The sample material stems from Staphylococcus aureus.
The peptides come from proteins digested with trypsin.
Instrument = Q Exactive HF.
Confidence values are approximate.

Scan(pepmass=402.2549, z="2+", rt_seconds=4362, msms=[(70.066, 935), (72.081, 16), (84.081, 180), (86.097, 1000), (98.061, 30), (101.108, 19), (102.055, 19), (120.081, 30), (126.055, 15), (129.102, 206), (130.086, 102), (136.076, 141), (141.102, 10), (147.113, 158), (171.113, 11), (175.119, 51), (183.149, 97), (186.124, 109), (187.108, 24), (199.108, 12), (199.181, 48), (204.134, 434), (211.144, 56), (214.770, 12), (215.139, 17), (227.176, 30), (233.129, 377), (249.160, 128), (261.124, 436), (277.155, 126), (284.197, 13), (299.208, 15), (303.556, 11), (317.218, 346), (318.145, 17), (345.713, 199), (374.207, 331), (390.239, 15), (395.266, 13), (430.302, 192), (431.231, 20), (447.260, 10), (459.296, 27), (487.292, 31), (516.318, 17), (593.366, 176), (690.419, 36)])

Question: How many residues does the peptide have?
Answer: Residues: 7.

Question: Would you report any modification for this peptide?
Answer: No modifications to list.

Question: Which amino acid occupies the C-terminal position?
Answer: The residue is lysine (K).

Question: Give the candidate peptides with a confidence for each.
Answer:
1) LPYLLGK (confidence 99%)

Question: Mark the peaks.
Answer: imm(P) = 70.066, imm(K-NH3) = 84.081, imm(L/I) = 86.097, imm(K) = 101.108, y_1-H2O = 129.102, y_1-NH3 = 130.086, imm(Y) = 136.076, y_1 = 147.113, internal LG = 171.113, a_2 = 183.149, y_2-H2O = 186.124, y_2-NH3 = 187.108, internal LL-CO = 199.181, y_2 = 204.134, b_2 = 211.144, internal LL = 227.176, internal PY-CO = 233.129, internal YL-CO = 249.160, internal PY = 261.124, internal YL = 277.155, internal LLG = 284.197, y_3-H2O = 299.208, y_3 = 317.218, y_6(2+) = 345.713, b_3 = 374.207, internal YLL = 390.239, y_4 = 430.302, internal YLLG = 447.260, a_4 = 459.296, b_4 = 487.292, y_5 = 593.366, y_6 = 690.419

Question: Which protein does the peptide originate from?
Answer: Teichoic acid biosynthesis protein (QU38_14535, A0AA40JJX8), residues 267 to 273 (other genes whose proteins hold it: 24).

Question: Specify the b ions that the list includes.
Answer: b2, b3 and b4.